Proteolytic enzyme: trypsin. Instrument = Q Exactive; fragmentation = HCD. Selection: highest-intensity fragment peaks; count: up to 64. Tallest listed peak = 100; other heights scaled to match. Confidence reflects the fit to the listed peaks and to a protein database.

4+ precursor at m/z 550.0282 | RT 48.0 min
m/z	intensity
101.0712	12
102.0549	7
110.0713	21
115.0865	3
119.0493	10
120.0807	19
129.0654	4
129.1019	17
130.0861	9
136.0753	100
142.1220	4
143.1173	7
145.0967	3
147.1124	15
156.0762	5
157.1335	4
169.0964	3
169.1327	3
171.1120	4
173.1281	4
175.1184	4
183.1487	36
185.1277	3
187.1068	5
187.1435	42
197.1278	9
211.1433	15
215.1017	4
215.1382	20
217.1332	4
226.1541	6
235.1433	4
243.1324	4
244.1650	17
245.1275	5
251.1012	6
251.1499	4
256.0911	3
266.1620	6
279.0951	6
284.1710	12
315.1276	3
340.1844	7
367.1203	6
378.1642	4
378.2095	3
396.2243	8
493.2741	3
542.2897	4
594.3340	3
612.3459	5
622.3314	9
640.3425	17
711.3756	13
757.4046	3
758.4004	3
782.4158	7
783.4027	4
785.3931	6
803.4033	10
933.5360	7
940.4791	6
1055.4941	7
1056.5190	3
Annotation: y1 +K (147.11); y2 +H (284.17); y6 (711.38); y7 +A (782.42); y9 +GT (940.48); y10 +D (1055.49); b1 +[Acetyl]-K (171.11); b4 +GPA (396.22); b5 +P (493.27); b6 +F (640.34); b7 +Y (803.40); y1-H2O (129.10); y1-NH3 (130.09); y2-H2O (266.16); b4-H2O (378.21); b6-H2O (622.33); b7-H2O (785.39); a1 (143.12); a6 (612.35); int(AG) (129.07); int(PA) (169.10); int(PL-CO) (183.15); int(PL) (211.14); int(LE-CO) (215.14); int(PF-CO) (217.13); int(LE) (243.13); int(PF) (245.13); int(LH) (251.15); int(GEQ) (315.13); int(PLE) (340.18); immonium Q (101.07); immonium E (102.05); immonium H (110.07); immonium F (120.08); immonium Y (136.08)
Assignment: [Acetyl]-KGPAPFYPLEDGTAGEQLHK 60%